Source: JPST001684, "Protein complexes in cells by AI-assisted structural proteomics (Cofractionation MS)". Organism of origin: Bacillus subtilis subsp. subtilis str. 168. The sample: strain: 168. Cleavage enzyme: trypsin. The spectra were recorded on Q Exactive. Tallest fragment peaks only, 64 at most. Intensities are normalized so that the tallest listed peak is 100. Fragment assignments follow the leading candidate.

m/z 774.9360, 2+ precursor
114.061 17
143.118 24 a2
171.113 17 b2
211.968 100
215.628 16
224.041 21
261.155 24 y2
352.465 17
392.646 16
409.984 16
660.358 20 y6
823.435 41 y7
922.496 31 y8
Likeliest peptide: GLLTELVYGTLQNK (90%)
PTMs: none | Calculated mass: 1547.8559 Da | Mass error: +1.0 ppm | Bond coverage: 5 of 13 | Protein: Probable ribosomal RNA small subunit methyltransferase B (rsmB, P94464) | Residues: 43-56 | Protein's organism: Bacillus subtilis | Observed mass: 1547.857 Da